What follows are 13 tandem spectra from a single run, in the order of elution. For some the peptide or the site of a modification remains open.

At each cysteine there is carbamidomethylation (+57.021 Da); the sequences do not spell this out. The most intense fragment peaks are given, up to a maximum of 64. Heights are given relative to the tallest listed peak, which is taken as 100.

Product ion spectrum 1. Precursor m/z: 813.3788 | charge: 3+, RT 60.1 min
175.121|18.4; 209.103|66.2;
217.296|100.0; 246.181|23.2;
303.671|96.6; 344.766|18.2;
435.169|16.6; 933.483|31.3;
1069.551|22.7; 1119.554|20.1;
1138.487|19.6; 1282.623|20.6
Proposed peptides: {"AHTICQTDQTYWDSLKEDVK": "90%"}
PTMs: only the fixed ones
Bond coverage: 5 of 19
Order not fixed by the main ion series: A1-H2, T3-T10, D13-D18, V19-K20
Fragment ions:
175.121|18.4 [none]; 209.103|66.2 [b2];
217.296|100.0 [none]; 246.181|23.2 [y2];
303.671|96.6 [none]; 344.766|18.2 [none];
435.169|16.6 [none]; 933.483|31.3 [y8];
1069.551|22.7 [none]; 1119.554|20.1 [y9];
1138.487|19.6 [b10-H2O]; 1282.623|20.6 [y10]

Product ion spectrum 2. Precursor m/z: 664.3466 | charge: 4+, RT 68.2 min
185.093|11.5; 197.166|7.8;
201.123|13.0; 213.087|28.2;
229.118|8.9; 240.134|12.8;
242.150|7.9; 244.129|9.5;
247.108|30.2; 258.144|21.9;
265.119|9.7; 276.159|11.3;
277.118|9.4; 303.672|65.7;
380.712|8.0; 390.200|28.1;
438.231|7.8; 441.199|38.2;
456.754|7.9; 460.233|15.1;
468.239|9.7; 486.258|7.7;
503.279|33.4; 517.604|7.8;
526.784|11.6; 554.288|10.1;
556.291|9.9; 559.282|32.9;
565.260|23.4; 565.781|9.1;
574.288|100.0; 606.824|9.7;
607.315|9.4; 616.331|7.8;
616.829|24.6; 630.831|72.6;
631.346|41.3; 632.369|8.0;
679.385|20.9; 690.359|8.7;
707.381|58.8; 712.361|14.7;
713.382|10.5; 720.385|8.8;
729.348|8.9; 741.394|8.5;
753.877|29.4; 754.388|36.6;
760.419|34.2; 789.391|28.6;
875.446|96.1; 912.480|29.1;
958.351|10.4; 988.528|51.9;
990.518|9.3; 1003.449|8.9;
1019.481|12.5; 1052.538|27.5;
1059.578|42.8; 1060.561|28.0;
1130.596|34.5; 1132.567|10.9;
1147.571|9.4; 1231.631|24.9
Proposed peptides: {"KLQEAHPDIDIYTAALDEKLNEK": "99%"}
PTMs: none
Bond coverage: 13 of 22
Order not fixed by the main ion series: K1-H6, P7-D8, I9-D10, E18-K19, E22-K23
Fragment ions:
185.093|11.5 [int. PD-CO]; 197.166|7.8 [none];
201.123|13.0 [int. DI-CO]; 213.087|28.2 [int. PD];
229.118|8.9 [int. DI]; 240.134|12.8 [none];
242.150|7.9 [int. LQ]; 244.129|9.5 [int. TAA];
247.108|30.2 [int. YT-H2O]; 258.144|21.9 [y2-H2O];
265.119|9.7 [int. YT]; 276.159|11.3 [y2];
277.118|9.4 [none]; 303.672|65.7 [none];
380.712|8.0 [y6++]; 390.200|28.1 [y3];
438.231|7.8 [y7++]; 441.199|38.2 [int. PDID];
456.754|7.9 [none]; 460.233|15.1 [b8++];
468.239|9.7 [none]; 486.258|7.7 [y4-NH3];
503.279|33.4 [y4]; 517.604|7.8 [none];
526.784|11.6 [none]; 554.288|10.1 [none];
556.291|9.9 [b15+++]; 559.282|32.9 [none];
565.260|23.4 [none]; 565.781|9.1 [b10-NH3++];
574.288|100.0 [b10++]; 606.824|9.7 [none];
607.315|9.4 [y11-H2O++]; 616.331|7.8 [y11++];
616.829|24.6 [none]; 630.831|72.6 [b11++];
631.346|41.3 [none]; 632.369|8.0 [none];
679.385|20.9 [a6]; 690.359|8.7 [b6-NH3];
707.381|58.8 [b6]; 712.361|14.7 [b12++];
713.382|10.5 [none]; 720.385|8.8 [none];
729.348|8.9 [none]; 741.394|8.5 [none];
753.877|29.4 [b13-H2O++]; 754.388|36.6 [none];
760.419|34.2 [y6]; 789.391|28.6 [b14-H2O++];
875.446|96.1 [y7]; 912.480|29.1 [none];
958.351|10.4 [none]; 988.528|51.9 [y8];
990.518|9.3 [none]; 1003.449|8.9 [none];
1019.481|12.5 [none]; 1052.538|27.5 [none];
1059.578|42.8 [y9]; 1060.561|28.0 [none];
1130.596|34.5 [y10]; 1132.567|10.9 [none];
1147.571|9.4 [b10]; 1231.631|24.9 [y11]

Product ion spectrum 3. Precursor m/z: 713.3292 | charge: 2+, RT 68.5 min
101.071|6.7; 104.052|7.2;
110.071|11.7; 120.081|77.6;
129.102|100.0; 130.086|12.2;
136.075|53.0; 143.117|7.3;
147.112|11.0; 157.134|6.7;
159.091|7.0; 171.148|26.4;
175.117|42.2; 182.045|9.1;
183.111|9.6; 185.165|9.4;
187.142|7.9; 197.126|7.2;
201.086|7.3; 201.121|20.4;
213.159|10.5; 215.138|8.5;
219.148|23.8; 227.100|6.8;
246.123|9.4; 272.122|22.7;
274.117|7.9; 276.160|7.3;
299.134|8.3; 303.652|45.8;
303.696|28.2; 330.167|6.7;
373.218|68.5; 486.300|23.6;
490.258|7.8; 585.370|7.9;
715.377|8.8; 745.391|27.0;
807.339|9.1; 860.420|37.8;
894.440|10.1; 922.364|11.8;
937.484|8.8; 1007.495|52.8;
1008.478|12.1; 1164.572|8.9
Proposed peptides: {"GVDM[Oxidation]FDCVLPTR": "99%"}
PTMs: oxidation on M4
Bond coverage: 9 of 11
Order not fixed by the main ion series: G1-D3
Fragment ions:
101.071|6.7 [none]; 104.052|7.2 [immonium M];
110.071|11.7 [none]; 120.081|77.6 [immonium F];
129.102|100.0 [a2]; 130.086|12.2 [none];
136.075|53.0 [none]; 143.117|7.3 [none];
147.112|11.0 [none]; 157.134|6.7 [none];
159.091|7.0 [none]; 171.148|26.4 [none];
175.117|42.2 [y1]; 182.045|9.1 [none];
183.111|9.6 [none]; 185.165|9.4 [int. VL-CO];
187.142|7.9 [none]; 197.126|7.2 [none];
201.086|7.3 [none]; 201.121|20.4 [none];
213.159|10.5 [int. VL]; 215.138|8.5 [none];
219.148|23.8 [none]; 227.100|6.8 [none];
246.123|9.4 [none]; 272.122|22.7 [b3];
274.117|7.9 [none]; 276.160|7.3 [y2];
299.134|8.3 [none]; 303.652|45.8 [none];
303.696|28.2 [none]; 330.167|6.7 [none];
373.218|68.5 [y3]; 486.300|23.6 [y4];
490.258|7.8 [none]; 585.370|7.9 [y5];
715.377|8.8 [none]; 745.391|27.0 [y6];
807.339|9.1 [none]; 860.420|37.8 [y7];
894.440|10.1 [none]; 922.364|11.8 [none];
937.484|8.8 [none]; 1007.495|52.8 [y8];
1008.478|12.1 [none]; 1164.572|8.9 [none]

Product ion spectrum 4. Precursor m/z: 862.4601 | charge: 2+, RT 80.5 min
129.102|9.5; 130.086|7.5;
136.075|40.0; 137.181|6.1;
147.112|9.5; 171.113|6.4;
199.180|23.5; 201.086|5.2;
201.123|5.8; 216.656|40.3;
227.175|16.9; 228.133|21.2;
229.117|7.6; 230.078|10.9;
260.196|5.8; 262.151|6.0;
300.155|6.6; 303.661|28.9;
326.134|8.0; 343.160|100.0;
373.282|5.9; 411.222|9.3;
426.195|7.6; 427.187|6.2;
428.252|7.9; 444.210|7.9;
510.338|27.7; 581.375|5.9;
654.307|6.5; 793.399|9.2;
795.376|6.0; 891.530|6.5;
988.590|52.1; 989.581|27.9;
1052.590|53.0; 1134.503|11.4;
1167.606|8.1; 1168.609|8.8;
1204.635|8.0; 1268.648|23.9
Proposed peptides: {"INDLTDPNM[Oxidation]LAHLLK": "99%"}
PTMs: oxidation on M9
Bond coverage: 9 of 14
Order not fixed by the main ion series: I1-N2, L4-T5, P7-L10
Fragment ions:
129.102|9.5 [y1-H2O]; 130.086|7.5 [y1-NH3];
136.075|40.0 [none]; 137.181|6.1 [none];
147.112|9.5 [y1]; 171.113|6.4 [none];
199.180|23.5 [int. LL-CO]; 201.086|5.2 [none];
201.123|5.8 [int. DL-CO]; 216.656|40.3 [none];
227.175|16.9 [int. LL]; 228.133|21.2 [b2];
229.117|7.6 [int. DL]; 230.078|10.9 [int. ND];
260.196|5.8 [y2]; 262.151|6.0 [none];
300.155|6.6 [none]; 303.661|28.9 [none];
326.134|8.0 [b3-NH3]; 343.160|100.0 [b3];
373.282|5.9 [y3]; 411.222|9.3 [none];
426.195|7.6 [none]; 427.187|6.2 [none];
428.252|7.9 [none]; 444.210|7.9 [int. NDLT];
510.338|27.7 [y4]; 581.375|5.9 [y5];
654.307|6.5 [b6-H2O]; 793.399|9.2 [none];
795.376|6.0 [none]; 891.530|6.5 [none];
988.590|52.1 [y9-CH4SO]; 989.581|27.9 [none];
1052.590|53.0 [y9]; 1134.503|11.4 [none];
1167.606|8.1 [y10]; 1168.609|8.8 [y10 isotope];
1204.635|8.0 [none]; 1268.648|23.9 [none]

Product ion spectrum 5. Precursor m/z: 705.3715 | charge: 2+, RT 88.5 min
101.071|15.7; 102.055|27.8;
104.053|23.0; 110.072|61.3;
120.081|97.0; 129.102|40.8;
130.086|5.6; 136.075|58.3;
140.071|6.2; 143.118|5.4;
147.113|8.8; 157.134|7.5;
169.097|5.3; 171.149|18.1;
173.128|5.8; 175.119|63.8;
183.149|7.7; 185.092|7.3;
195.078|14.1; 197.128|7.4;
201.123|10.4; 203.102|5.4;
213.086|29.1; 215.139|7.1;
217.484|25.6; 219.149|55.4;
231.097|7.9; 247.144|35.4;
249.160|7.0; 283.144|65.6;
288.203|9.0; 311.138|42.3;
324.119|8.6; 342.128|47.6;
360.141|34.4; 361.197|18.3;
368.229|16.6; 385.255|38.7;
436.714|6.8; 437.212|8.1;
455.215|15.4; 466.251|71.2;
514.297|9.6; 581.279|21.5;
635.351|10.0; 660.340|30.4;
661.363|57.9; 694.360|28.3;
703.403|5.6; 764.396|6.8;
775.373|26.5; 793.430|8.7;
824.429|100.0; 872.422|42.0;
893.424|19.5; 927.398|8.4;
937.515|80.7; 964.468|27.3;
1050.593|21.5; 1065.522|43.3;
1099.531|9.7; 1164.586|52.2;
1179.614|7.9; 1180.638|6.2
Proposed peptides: {"ETEILYFEPIR": "99%"}
PTMs: none
Bond coverage: 9 of 10
Order not fixed by the main ion series: E1-T2
Fragment ions:
101.071|15.7 [none]; 102.055|27.8 [a1];
104.053|23.0 [none]; 110.072|61.3 [none];
120.081|97.0 [immonium F]; 129.102|40.8 [none];
130.086|5.6 [none]; 136.075|58.3 [immonium Y];
140.071|6.2 [none]; 143.118|5.4 [none];
147.113|8.8 [none]; 157.134|7.5 [none];
169.097|5.3 [none]; 171.149|18.1 [none];
173.128|5.8 [none]; 175.119|63.8 [y1];
183.149|7.7 [none]; 185.092|7.3 [none];
195.078|14.1 [none]; 197.128|7.4 [none];
201.123|10.4 [none]; 203.102|5.4 [a2];
213.086|29.1 [b2-H2O]; 215.139|7.1 [none];
217.484|25.6 [none]; 219.149|55.4 [none];
231.097|7.9 [b2]; 247.144|35.4 [none];
249.160|7.0 [none]; 283.144|65.6 [int. YF-CO];
288.203|9.0 [y2]; 311.138|42.3 [int. YF];
324.119|8.6 [none]; 342.128|47.6 [b3-H2O];
360.141|34.4 [b3]; 361.197|18.3 [none];
368.229|16.6 [y3-NH3]; 385.255|38.7 [y3];
436.714|6.8 [none]; 437.212|8.1 [none];
455.215|15.4 [b4-H2O]; 466.251|71.2 [none];
514.297|9.6 [y4]; 581.279|21.5 [none];
635.351|10.0 [none]; 660.340|30.4 [none];
661.363|57.9 [y5]; 694.360|28.3 [none];
703.403|5.6 [none]; 764.396|6.8 [none];
775.373|26.5 [none]; 793.430|8.7 [none];
824.429|100.0 [y6]; 872.422|42.0 [none];
893.424|19.5 [none]; 927.398|8.4 [none];
937.515|80.7 [y7]; 964.468|27.3 [none];
1050.593|21.5 [y8]; 1065.522|43.3 [none];
1099.531|9.7 [none]; 1164.586|52.2 [none];
1179.614|7.9 [none]; 1180.638|6.2 [none]

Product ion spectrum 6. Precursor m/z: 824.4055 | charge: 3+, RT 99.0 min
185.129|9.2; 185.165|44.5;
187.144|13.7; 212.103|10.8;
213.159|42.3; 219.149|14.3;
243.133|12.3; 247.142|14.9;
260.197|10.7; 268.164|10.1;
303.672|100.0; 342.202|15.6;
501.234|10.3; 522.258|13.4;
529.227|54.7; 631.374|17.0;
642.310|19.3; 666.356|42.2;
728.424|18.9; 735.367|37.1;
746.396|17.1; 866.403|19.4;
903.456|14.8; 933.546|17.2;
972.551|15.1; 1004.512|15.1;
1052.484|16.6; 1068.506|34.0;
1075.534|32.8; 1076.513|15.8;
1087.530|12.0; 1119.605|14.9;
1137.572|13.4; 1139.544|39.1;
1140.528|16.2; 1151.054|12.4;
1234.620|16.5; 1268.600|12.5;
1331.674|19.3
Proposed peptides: {"VLEYSVPSTNEIATTMNVM[Oxidation]LDK": "90%"}
PTMs: oxidation on M19
Bond coverage: 7 of 21
Order not fixed by the main ion series: V1-L2, Y4-I12, N17-V18, M19-K22
Fragment ions:
185.129|9.2 [none]; 185.165|44.5 [a2];
187.144|13.7 [none]; 212.103|10.8 [none];
213.159|42.3 [b2]; 219.149|14.3 [none];
243.133|12.3 [none]; 247.142|14.9 [none];
260.197|10.7 [none]; 268.164|10.1 [none];
303.672|100.0 [none]; 342.202|15.6 [b3];
501.234|10.3 [none]; 522.258|13.4 [y4];
529.227|54.7 [int. PSTNE]; 631.374|17.0 [none];
642.310|19.3 [int. PSTNEI]; 666.356|42.2 [none];
728.424|18.9 [none]; 735.367|37.1 [y6];
746.396|17.1 [none]; 866.403|19.4 [y7];
903.456|14.8 [y8-CH4SO]; 933.546|17.2 [none];
972.551|15.1 [none]; 1004.512|15.1 [y9-CH4SO];
1052.484|16.6 [none]; 1068.506|34.0 [y9];
1075.534|32.8 [none]; 1076.513|15.8 [none];
1087.530|12.0 [none]; 1119.605|14.9 [none];
1137.572|13.4 [none]; 1139.544|39.1 [y10];
1140.528|16.2 [none]; 1151.054|12.4 [none];
1234.620|16.5 [y11-H2O]; 1268.600|12.5 [none];
1331.674|19.3 [none]

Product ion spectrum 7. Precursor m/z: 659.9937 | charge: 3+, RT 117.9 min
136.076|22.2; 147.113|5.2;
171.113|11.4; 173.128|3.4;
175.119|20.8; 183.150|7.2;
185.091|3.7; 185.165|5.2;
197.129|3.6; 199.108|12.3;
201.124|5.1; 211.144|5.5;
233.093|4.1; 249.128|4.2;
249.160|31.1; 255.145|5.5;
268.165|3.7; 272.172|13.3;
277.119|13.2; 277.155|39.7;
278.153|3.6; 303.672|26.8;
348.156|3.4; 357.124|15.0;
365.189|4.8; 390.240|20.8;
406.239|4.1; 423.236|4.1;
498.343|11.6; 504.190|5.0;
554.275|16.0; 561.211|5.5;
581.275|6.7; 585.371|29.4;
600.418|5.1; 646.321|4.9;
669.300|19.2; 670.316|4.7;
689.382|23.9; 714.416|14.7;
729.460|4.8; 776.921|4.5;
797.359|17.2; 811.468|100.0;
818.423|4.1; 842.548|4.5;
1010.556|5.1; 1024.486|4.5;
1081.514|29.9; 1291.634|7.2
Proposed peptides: {"EMNFGIFEAQPESLLPR": "90%"}
PTMs: none
Bond coverage: 7 of 16
Order not fixed by the main ion series: E1-E8, A9-Q10
Fragment ions:
136.076|22.2 [none]; 147.113|5.2 [none];
171.113|11.4 [none]; 173.128|3.4 [none];
175.119|20.8 [y1]; 183.150|7.2 [none];
185.091|3.7 [none]; 185.165|5.2 [none];
197.129|3.6 [none]; 199.108|12.3 [none];
201.124|5.1 [none]; 211.144|5.5 [none];
233.093|4.1 [a2]; 249.128|4.2 [none];
249.160|31.1 [none]; 255.145|5.5 [y2-NH3];
268.165|3.7 [none]; 272.172|13.3 [y2];
277.119|13.2 [none]; 277.155|39.7 [none];
278.153|3.6 [none]; 303.672|26.8 [none];
348.156|3.4 [int. FEA]; 357.124|15.0 [b3-H2O];
365.189|4.8 [none]; 390.240|20.8 [none];
406.239|4.1 [y7++]; 423.236|4.1 [none];
498.343|11.6 [y4]; 504.190|5.0 [b4-H2O];
554.275|16.0 [none]; 561.211|5.5 [b5-H2O];
581.275|6.7 [none]; 585.371|29.4 [y5];
600.418|5.1 [none]; 646.321|4.9 [none];
669.300|19.2 [none]; 670.316|4.7 [none];
689.382|23.9 [none]; 714.416|14.7 [y6];
729.460|4.8 [none]; 776.921|4.5 [none];
797.359|17.2 [none]; 811.468|100.0 [y7];
818.423|4.1 [none]; 842.548|4.5 [none];
1010.556|5.1 [y9]; 1024.486|4.5 [none];
1081.514|29.9 [none]; 1291.634|7.2 [none]
Likely also present: LYLVPTPIGNLQDMTFR, 3+, precursor 660.02. Ions: b2 277.16, b3 390.24, y3 423.24, y4 554.28, y5 669.30, y6 797.36, y8 1024.49, y9 1081.51

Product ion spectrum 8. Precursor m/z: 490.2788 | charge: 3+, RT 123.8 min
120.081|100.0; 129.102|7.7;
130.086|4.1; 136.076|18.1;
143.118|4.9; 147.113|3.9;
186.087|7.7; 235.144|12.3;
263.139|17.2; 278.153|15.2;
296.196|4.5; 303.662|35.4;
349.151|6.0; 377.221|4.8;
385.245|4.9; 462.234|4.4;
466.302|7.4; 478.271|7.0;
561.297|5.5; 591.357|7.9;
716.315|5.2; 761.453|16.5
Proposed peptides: {"VYANLFGLLTVMK": "99%"}
PTMs: none
Bond coverage: 8 of 12
Order not fixed by the main ion series: V1-Y2, A3-L5, G7-L8
Fragment ions:
120.081|100.0 [immonium F]; 129.102|7.7 [y1-H2O];
130.086|4.1 [y1-NH3]; 136.076|18.1 [immonium Y];
143.118|4.9 [none]; 147.113|3.9 [y1];
186.087|7.7 [int. AN]; 235.144|12.3 [a2];
263.139|17.2 [b2]; 278.153|15.2 [y2];
296.196|4.5 [none]; 303.662|35.4 [none];
349.151|6.0 [int. YAN]; 377.221|4.8 [y3];
385.245|4.9 [int. GLLT]; 462.234|4.4 [int. YANL];
466.302|7.4 [none]; 478.271|7.0 [y4];
561.297|5.5 [b5]; 591.357|7.9 [y5];
716.315|5.2 [none]; 761.453|16.5 [y7]

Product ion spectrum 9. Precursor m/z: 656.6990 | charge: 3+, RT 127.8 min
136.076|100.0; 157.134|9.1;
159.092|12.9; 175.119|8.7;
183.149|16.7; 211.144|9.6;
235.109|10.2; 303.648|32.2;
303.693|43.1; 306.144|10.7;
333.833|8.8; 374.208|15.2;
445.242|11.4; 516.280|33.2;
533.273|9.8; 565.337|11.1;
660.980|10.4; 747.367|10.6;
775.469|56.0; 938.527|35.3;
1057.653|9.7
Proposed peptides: {"FSGGALVDLGIYPIYAAIK": "90%"}
PTMs: none
Bond coverage: 6 of 18
Order not fixed by the main ion series: F1-S2, G3-L6, V7-D8, L9-I11, P13-I14, Y15-K19
Fragment ions:
136.076|100.0 [immonium Y]; 157.134|9.1 [none];
159.092|12.9 [none]; 175.119|8.7 [none];
183.149|16.7 [int. PI-CO]; 211.144|9.6 [int. PI];
235.109|10.2 [b2]; 303.648|32.2 [none];
303.693|43.1 [none]; 306.144|10.7 [int. YAA];
333.833|8.8 [none]; 374.208|15.2 [int. IYP];
445.242|11.4 [int. PIYA]; 516.280|33.2 [int. PIYAA];
533.273|9.8 [b6]; 565.337|11.1 [y5];
660.980|10.4 [none]; 747.367|10.6 [b8];
775.469|56.0 [y7]; 938.527|35.3 [y8];
1057.653|9.7 [none]

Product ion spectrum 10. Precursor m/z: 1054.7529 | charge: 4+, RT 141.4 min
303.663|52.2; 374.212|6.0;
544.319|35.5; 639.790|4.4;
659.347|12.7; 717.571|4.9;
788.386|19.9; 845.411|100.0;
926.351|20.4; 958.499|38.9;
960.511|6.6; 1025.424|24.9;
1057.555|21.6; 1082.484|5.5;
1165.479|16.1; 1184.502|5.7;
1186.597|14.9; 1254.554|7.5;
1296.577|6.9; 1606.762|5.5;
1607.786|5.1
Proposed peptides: {"AWHDDSDVVGTITYTMIGDPSHVLSQGFEVLGEDGLAQR": "90%"}
PTMs: none
Bond coverage: 11 of 38
Order not fixed by the main ion series: A1-V8, G10-I12, T13-F28, G35-L36, A37-R39
Fragment ions:
303.663|52.2 [none]; 374.212|6.0 [y3];
544.319|35.5 [y5]; 639.790|4.4 [b12-H2O++];
659.347|12.7 [y6]; 717.571|4.9 [none];
788.386|19.9 [y7]; 845.411|100.0 [y8];
926.351|20.4 [b8]; 958.499|38.9 [y9];
960.511|6.6 [none]; 1025.424|24.9 [b9];
1057.555|21.6 [y10]; 1082.484|5.5 [none];
1165.479|16.1 [b11-H2O]; 1184.502|5.7 [none];
1186.597|14.9 [y11]; 1254.554|7.5 [none];
1296.577|6.9 [b12]; 1606.762|5.5 [none];
1607.786|5.1 [none]

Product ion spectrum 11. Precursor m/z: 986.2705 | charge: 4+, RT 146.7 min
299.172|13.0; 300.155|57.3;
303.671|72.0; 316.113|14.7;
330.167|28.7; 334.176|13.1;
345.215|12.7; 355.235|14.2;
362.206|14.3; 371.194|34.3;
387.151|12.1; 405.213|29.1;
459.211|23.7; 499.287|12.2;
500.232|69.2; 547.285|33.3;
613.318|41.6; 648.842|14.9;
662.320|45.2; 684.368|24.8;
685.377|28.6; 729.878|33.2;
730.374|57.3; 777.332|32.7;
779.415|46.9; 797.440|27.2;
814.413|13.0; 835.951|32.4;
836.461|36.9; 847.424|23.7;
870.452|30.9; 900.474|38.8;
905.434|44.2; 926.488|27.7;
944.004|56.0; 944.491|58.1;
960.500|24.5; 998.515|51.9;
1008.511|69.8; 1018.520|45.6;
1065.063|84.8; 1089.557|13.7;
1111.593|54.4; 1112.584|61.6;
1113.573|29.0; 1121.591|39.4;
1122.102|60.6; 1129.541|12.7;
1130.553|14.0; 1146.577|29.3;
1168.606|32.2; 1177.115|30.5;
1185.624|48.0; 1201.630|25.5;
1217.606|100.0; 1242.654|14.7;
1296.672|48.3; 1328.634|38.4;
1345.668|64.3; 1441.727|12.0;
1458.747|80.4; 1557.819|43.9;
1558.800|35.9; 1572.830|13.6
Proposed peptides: {"ALDAEIKEQLGQYLQLLESEIVLQAQLKDDANSQK": "99%"}
PTMs: none
Bond coverage: 28 of 34
Order not fixed by the main ion series: A1-D3, K7-E8, A31-N32, S33-K35
Fragment ions:
299.172|13.0 [int. QLG]; 300.155|57.3 [b3];
303.671|72.0 [none]; 316.113|14.7 [int. DAE];
330.167|28.7 [int. LES]; 334.176|13.1 [none];
345.215|12.7 [none]; 355.235|14.2 [int. LQL];
362.206|14.3 [y3]; 371.194|34.3 [b4];
387.151|12.1 [none]; 405.213|29.1 [int. QYL];
459.211|23.7 [y4-NH3]; 499.287|12.2 [int. IKEQ];
500.232|69.2 [b5]; 547.285|33.3 [y5];
613.318|41.6 [b6]; 648.842|14.9 [b12++];
662.320|45.2 [y6]; 684.368|24.8 [none];
685.377|28.6 [none]; 729.878|33.2 [y13++];
730.374|57.3 [b13++]; 777.332|32.7 [y7];
779.415|46.9 [y14++]; 797.440|27.2 [none];
814.413|13.0 [none]; 835.951|32.4 [y15++];
836.461|36.9 [none]; 847.424|23.7 [none];
870.452|30.9 [b8]; 900.474|38.8 [y16++];
905.434|44.2 [y8]; 926.488|27.7 [none];
944.004|56.0 [y17++]; 944.491|58.1 [y25+++];
960.500|24.5 [none]; 998.515|51.9 [b9];
1008.511|69.8 [y18++]; 1018.520|45.6 [y9];
1065.063|84.8 [y19++]; 1089.557|13.7 [none];
1111.593|54.4 [b10]; 1112.584|61.6 [y20-H2O++];
1113.573|29.0 [none]; 1121.591|39.4 [y20++];
1122.102|60.6 [y20++ isotope]; 1129.541|12.7 [y10-NH3];
1130.553|14.0 [y10-NH3 isotope]; 1146.577|29.3 [y10];
1168.606|32.2 [b11]; 1177.115|30.5 [y21-NH3++];
1185.624|48.0 [y21++]; 1201.630|25.5 [none];
1217.606|100.0 [y11]; 1242.654|14.7 [b22++];
1296.672|48.3 [b12]; 1328.634|38.4 [y12-NH3];
1345.668|64.3 [y12]; 1441.727|12.0 [b13-H2O];
1458.747|80.4 [y13]; 1557.819|43.9 [y14];
1558.800|35.9 [none]; 1572.830|13.6 [b14]

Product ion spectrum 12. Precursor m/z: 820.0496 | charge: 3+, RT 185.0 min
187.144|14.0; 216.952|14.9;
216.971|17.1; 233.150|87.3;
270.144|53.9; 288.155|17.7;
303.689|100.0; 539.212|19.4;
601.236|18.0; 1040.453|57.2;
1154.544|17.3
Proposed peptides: {"SSLVDM[Oxidation]LYDIIWGNQDTEETL": "60%", "something unlisted": "40%"}
Fragment ions:
187.144|14.0 [none]; 216.952|14.9 [none];
216.971|17.1 [none]; 233.150|87.3 [y2];
270.144|53.9 [b3-H2O]; 288.155|17.7 [b3];
303.689|100.0 [none]; 539.212|19.4 [none];
601.236|18.0 [none]; 1040.453|57.2 [b9];
1154.544|17.3 [none]

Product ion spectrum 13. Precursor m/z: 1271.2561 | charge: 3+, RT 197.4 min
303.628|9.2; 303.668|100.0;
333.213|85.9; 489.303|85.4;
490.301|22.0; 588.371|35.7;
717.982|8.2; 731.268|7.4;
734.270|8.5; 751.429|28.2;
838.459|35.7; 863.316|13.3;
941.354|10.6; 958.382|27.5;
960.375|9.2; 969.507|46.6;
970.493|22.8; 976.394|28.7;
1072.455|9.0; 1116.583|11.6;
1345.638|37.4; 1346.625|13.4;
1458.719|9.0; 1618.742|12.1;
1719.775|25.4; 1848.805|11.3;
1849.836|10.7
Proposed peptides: {"EAFDDNGNIINQGTVDFLETCLDNFMSYVGVVSK": "90%"}
PTMs: only the fixed ones
Bond coverage: 14 of 33
Order not fixed by the main ion series: E1-N8, I10-L18, D23-N24, G30-V31, V32-K34
Fragment ions:
303.628|9.2 [none]; 303.668|100.0 [none];
333.213|85.9 [y3]; 489.303|85.4 [y5];
490.301|22.0 [none]; 588.371|35.7 [y6];
717.982|8.2 [none]; 731.268|7.4 [b7-H2O];
734.270|8.5 [none]; 751.429|28.2 [y7];
838.459|35.7 [y8]; 863.316|13.3 [b8];
941.354|10.6 [none]; 958.382|27.5 [b9-H2O];
960.375|9.2 [none]; 969.507|46.6 [y9];
970.493|22.8 [none]; 976.394|28.7 [b9];
1072.455|9.0 [b10-NH3]; 1116.583|11.6 [y10];
1345.638|37.4 [y12]; 1346.625|13.4 [none];
1458.719|9.0 [y13]; 1618.742|12.1 [y14];
1719.775|25.4 [y15]; 1848.805|11.3 [y16];
1849.836|10.7 [none]

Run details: In terms of species, the sample is from Streptococcus mutans serotype C. Sample conditions: material: cytoplasmic membrane; medium: Terleckyj defined medium; genotype: wild type. The protein sample was treated with trypsin for digestion. The instrument in this experiment was Q Exactive HF.